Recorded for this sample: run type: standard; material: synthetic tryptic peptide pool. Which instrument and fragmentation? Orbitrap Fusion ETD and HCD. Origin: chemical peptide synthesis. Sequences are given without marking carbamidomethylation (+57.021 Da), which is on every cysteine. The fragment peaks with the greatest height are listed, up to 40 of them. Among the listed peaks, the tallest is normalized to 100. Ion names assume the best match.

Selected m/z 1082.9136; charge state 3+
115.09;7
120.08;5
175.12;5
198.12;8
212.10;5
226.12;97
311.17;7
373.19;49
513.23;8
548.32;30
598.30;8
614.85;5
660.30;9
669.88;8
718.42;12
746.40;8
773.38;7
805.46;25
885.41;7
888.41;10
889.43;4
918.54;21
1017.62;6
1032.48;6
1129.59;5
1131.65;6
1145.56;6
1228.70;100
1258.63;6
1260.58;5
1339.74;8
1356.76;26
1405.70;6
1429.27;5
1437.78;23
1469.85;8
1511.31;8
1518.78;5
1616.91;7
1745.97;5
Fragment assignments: y(1) +R (175.12); y(4) +PIY (548.32); y(6) +GI (718.42); y(7) +S (805.46); y(8) +I (918.54); y(9) +V (1017.62); y(10) +N (1131.65); y(11) +P (1228.70); y(11)^2+ (614.85); y(12) +Q (1356.76); y(13) +I (1469.85); y(14) +F (1616.91); y(15) +E (1745.97); y(26)^2+ (1437.78); y(27)^2+ +F (1511.31); b(2) +PQ (226.12); b(3) +F (373.19); b(6) +PGA (598.30); b(9) +SAE (885.41); b(10) +F (1032.48); b(11) +I (1145.56); b(12) +D (1260.58); b(16)^2+ (889.43); y(12)-17 (1339.74); y(12)-18^2+ (669.88); y(26)-17^2+ (1429.27); a(2) (198.12); int PN (212.10); int PNV (311.17); int PGASAE (513.23); imm(F) (120.08)
Interpretation: PQFPGASAEFIDKLEFIQPNVISGIPIYR
Confidence in the match: 0.99
Other possibilities: -
Calculated monoisotopic mass: 3245.7125 Da
Error: +2.0 ppm
Bonds covered: 19 of 28
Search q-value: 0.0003
Stretches of unproven order: P1-Q2, P4-A6, S7-E9, K13-L14, G24-I25, P26-Y28